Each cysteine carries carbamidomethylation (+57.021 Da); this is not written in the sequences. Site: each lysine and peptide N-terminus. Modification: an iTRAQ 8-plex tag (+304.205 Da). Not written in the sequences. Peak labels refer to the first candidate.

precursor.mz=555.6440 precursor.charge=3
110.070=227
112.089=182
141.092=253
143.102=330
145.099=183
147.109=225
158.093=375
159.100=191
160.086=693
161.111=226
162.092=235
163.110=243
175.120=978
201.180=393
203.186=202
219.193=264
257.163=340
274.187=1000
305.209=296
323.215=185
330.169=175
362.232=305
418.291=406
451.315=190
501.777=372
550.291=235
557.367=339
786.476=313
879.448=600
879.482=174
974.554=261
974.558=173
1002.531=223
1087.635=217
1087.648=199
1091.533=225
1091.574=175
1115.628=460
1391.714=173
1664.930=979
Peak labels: 158.093 y1-NH3 | 175.120 y1 | 257.163 y2-NH3 | 274.187 y2 | 305.209 whole tag | 418.291 b1 | 501.777 b6²⁺ | 550.291 y4 | 557.367 b2-NH3 | 786.476 b4 | 879.448 y7 | 974.554 a6 | 1002.531 b6 | 1087.635 a7 | 1091.533 y9 | 1115.628 b7 | 1391.714 b9
Suggested sequence: IRPDSELFEVR
Estimated confidence: 0.99
Also possible: none
Modified residues: only the fixed ones
Elemental formula: C67[13C]7H121N20[15N]O22
Precursor mass error: -5.9 ppm
Bond coverage: 7 of 10
Residues whose order the peaks leave open: P3-D4, S5-E6, F8-E9

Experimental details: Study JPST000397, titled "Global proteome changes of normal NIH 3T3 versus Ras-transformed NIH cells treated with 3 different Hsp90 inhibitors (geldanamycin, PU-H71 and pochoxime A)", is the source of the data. This one is from Mus musculus. Sample conditions: material: cultured fibroblast cells; time: 24 h treatment; medium: DMEM with 10% fetal bovine serum; mixed in run: normal NIH-3T3 and Ras-transformed NIH-3T3 cells treated with vehicle (DMSO), geldanamycin, PU-H71 or pochoxime A. Digested with trypsin. The mass spectrometer used for acquisition was TripleTOF 5600.